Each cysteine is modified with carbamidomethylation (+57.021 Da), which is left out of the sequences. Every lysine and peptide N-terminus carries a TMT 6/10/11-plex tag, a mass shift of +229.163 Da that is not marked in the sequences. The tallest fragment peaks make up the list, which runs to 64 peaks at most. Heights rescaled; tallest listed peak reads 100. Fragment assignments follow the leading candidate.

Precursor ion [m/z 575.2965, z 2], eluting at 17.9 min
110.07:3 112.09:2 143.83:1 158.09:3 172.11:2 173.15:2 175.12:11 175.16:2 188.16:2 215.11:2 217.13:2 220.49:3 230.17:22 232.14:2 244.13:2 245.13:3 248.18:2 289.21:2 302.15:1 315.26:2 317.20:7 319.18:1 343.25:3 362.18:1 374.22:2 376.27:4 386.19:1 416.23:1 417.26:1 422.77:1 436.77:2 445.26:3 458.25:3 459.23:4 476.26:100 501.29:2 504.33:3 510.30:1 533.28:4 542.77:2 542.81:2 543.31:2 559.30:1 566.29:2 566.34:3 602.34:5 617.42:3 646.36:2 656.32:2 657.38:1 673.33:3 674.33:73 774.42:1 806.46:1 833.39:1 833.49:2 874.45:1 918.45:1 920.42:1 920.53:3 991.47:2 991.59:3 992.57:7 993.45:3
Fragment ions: y1 +R at 175.12, y2 +G at 232.14, y4 +PF at 476.26, y9 at 833.39, b1 +S at 317.20, b2 +G at 374.22, b3 +A at 445.26, b5 +GG at 559.30, b6 +D at 674.33, b8 +PF at 918.45, y1-NH3 at 158.09, y2-NH3 at 215.11, y3-NH3 at 362.18, y4-H2O at 458.25, y4-NH3 at 459.23, b6-H2O at 656.32, a1 at 289.21, a3 at 417.26, precursor-H2O 2+ at 566.29, internal PF-CO at 217.13, internal PF at 245.13, internal PFG at 302.15, imm R-NH3 at 112.09, whole tag at 230.17
What it could be: {"SGAGGDPFGR": "firm, 99%"}
PTMs: only the fixed ones | Monoisotopic mass: 1148.5777 Da | Explained intensity: 73% | Bond coverage: 7 of 9 | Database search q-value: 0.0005 | From protein: J domain-containing protein (DQK91_14940, A0A6P1ZGH8) | Position in protein: 133-142 | Taxon: Oceanidesulfovibrio marinus | Observed mass: 1148.578 Da
Another precursor seems to contribute: SSELGAK [z=2] - y1 at 376.27, y3 at 504.33, b3 at 533.28, y4 at 617.42, b4 at 646.36, b6 at 774.42, y6 at 833.49

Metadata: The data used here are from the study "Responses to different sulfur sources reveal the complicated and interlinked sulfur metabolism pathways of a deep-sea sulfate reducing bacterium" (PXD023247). The sample analysed here came from Oceanidesulfovibrio marinus. The proteins underwent trypsin digestion. Precursors were fragmented using HCD; instrument: Q Exactive Plus.